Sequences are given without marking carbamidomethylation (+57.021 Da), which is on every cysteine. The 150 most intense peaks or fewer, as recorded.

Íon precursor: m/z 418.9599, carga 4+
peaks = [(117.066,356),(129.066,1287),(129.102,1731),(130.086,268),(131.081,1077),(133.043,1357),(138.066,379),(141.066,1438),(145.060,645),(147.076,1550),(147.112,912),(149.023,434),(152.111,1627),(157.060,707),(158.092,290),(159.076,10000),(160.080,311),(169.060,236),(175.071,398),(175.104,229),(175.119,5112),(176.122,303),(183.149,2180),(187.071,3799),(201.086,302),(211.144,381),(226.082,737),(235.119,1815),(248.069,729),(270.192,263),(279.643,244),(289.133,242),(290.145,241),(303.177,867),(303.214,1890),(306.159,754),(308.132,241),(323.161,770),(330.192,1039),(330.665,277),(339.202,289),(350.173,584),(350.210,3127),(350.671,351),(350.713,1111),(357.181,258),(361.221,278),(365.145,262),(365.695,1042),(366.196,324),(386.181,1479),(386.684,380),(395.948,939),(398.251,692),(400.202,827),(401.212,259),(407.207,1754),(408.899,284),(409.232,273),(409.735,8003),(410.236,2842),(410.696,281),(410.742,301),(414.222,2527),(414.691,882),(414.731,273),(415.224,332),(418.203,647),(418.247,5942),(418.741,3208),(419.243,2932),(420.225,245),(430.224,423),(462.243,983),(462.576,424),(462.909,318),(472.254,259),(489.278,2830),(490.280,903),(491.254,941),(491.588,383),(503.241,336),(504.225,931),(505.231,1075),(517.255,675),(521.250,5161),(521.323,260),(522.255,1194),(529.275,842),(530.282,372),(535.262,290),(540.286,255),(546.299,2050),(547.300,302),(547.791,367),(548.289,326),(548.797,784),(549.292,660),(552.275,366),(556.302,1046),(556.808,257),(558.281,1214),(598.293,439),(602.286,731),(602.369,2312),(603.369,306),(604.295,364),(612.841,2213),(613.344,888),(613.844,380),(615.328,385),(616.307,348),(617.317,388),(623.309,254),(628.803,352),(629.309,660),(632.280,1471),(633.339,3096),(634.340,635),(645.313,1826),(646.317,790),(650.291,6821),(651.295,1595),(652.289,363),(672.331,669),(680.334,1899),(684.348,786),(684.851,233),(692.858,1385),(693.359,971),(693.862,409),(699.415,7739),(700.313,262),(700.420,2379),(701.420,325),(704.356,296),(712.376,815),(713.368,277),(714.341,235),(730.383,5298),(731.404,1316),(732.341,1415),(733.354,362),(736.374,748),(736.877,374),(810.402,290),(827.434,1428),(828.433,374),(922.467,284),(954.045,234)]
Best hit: GGSSCLRQPPSQDRK
Posterior probability: 99%
Formula: C66H113N25O24S | Explained intensity: 24% | Backbone bonds with an ion: 9 of 14 | Species: Homo sapiens
Interpreted peaks: 147.11 y1, 303.21 y2, 152.11 y2(2+), 546.30 y4, 730.38 y6, 365.70 y6(2+), 827.43 y7, 414.22 y7(2+), 556.30 y9(2+), 612.84 y10(2+), 408.90 y10(3+), 692.86 y11(2+), 462.24 y11(3+), 736.37 y12(2+), 491.25 y12(3+), 129.10 y1-H2O, 130.09 y1-NH3, 401.21 y3-NH3, 529.28 y4-NH3, 616.31 y5-NH3, 712.38 y6-H2O, 357.18 y6-NH3(2+), 810.40 y7-NH3, 547.79 y9-NH3(2+), 684.35 y11-NH3(2+), 700.31 b7-H2O, 414.69 b8-H2O(2+), 558.28 prec(3+), 398.25 int(LRQ), 430.22 int(CLR), 517.26 int(SCLR), 133.04 imm. C(cam), 366.20 y6(2+) 13C, 409.23 y10(3+) 13C, 462.58 y11(3+) 13C, 462.91 y11(3+) 13C2, 491.59 y12(3+) 13C, 530.28 y4-NH3 13C, 547.30 y4 13C, 548.29 y9-NH3(2+) 13C, 556.81 y9(2+) 13C, 613.34 y10(2+) 13C, 613.84 y10(2+) 13C2, 684.85 y11-NH3(2+) 13C, 693.36 y11(2+) 13C, 693.86 y11(2+) 13C2, 736.88 y12(2+) 13C, 828.43 y7 13C

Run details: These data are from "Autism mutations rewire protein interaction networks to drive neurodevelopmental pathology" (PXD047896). The analysed material came from Homo sapiens. Experimental condition: method: Orbitrap Fusion Lumos, label-free. Cleavage enzyme: trypsin. These are HCD spectra.